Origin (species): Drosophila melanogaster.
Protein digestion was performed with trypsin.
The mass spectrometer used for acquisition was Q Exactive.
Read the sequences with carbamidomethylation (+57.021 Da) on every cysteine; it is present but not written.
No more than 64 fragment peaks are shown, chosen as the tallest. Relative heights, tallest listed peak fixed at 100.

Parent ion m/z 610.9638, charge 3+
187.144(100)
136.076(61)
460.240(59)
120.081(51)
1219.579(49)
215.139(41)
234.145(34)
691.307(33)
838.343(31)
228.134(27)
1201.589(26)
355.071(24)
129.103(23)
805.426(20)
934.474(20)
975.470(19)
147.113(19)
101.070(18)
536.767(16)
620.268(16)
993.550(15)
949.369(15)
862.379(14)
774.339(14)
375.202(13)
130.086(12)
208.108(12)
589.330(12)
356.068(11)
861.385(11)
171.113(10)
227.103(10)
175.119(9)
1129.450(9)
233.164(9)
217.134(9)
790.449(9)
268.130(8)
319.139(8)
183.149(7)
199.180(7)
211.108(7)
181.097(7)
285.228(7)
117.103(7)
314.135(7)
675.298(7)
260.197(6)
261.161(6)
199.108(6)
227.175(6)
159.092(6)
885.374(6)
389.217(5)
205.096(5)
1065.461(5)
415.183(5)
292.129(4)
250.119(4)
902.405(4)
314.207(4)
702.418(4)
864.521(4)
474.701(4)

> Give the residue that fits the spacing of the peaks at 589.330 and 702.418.
Measured gap 113.088 versus residue mass 113.084: a match to leucine or isoleucine (L/I).

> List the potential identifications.
TIVQFLYQM(ox)ACPESK (0.99)

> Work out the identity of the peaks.
- Imm-Q, 101.070
- Imm-F, 120.081
- y1-H2O, 129.103
- y1-NH3, 130.086
- Imm-Y, 136.076
- y1, 147.113
- a2, 187.144
- internal PE-CO, 199.108
- b2, 215.139
- internal PE, 227.103
- internal VQ, 228.134
- internal FL-CO, 233.164
- y2, 234.145
- internal FL, 261.161
- internal YQ, 292.129
- internal PES, 314.135
- b3, 314.207
- internal VQF, 375.202
- internal QFL, 389.217
- y4, 460.240
- y8-H2O^2, 474.701
- b5, 589.330
- y5, 620.268
- y6, 691.307
- b6, 702.418
- y7-CH4SO, 774.339
- y7, 838.343
- y8-CH4SO, 902.405
- y8-NH3, 949.369
- y9-CH4SO, 1065.461

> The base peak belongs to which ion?
Ion: a2. m/z: 187.144. Corresponds to the first 2 residues (TI), charge 1+, minus CO.

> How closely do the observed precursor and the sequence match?
Computed m/z 610.9637, giving +0.2 ppm error.

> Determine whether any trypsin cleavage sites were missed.
None present.

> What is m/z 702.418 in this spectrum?
The ion b6 accounts for m/z 702.418: the first 6 residues (TIVQFL), charge 1+.